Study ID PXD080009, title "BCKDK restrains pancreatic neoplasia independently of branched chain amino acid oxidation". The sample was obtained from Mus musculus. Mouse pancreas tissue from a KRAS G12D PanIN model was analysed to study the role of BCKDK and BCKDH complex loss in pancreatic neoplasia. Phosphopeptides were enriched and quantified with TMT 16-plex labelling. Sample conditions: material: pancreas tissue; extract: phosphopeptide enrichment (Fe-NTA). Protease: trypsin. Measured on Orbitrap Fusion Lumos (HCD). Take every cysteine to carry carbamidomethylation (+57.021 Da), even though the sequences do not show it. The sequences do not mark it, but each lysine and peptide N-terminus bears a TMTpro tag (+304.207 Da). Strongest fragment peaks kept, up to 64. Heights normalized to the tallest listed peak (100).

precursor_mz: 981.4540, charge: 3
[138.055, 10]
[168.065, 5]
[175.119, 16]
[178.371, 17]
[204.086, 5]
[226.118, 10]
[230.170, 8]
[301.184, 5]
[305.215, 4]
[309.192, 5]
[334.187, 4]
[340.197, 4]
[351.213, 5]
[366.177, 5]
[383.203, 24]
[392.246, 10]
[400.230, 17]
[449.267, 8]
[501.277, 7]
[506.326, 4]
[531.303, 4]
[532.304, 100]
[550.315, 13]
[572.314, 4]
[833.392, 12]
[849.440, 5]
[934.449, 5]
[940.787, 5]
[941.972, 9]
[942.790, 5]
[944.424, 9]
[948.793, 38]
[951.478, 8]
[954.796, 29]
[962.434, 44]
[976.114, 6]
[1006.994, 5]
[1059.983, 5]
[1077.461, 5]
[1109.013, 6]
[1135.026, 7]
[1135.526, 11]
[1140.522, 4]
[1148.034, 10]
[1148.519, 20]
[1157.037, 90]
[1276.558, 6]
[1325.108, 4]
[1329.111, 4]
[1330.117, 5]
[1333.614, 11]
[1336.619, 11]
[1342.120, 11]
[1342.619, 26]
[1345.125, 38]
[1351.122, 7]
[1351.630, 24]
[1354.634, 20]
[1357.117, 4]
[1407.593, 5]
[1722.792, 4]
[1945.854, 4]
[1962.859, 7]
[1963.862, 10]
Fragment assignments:
175.119 → y1
226.118 → internal-PQ
305.215 → whole tag
351.213 → internal-PPR
383.203 → y3-NH3
392.246 → b1
400.230 → y3
449.267 → b2
501.277 → y4
532.304 → b3-H3PO4
572.314 → y5
833.392 → y7
941.972 → b16-H3PO4++
944.424 → y8-H2O
948.793 → precursor-H3PO4+++
962.434 → y8
1059.983 → y19++
1077.461 → y9
1148.034 → y21-H2O++
1157.037 → y21++
1276.558 → y11
1407.593 → y12
1962.859 → y18
1963.862 → y18 iso1
Likeliest peptide: SGT[+79.9663]PPRPGSVTNMQADECTATPQR
Estimated confidence: 90%
Competing matches: SGTPPRPGS[+79.9663]VTNMQADECTATPQR (prob. 5%)
The peaks do not settle the modification site.
Calculated mass: 2941.3384 Da
Precursor error: +0.6 ppm
Intensity explained: 55%
Protein match: Serine/arginine repetitive matrix protein 2 (Srrm2, Q8BTI8)
Position in protein: 821-844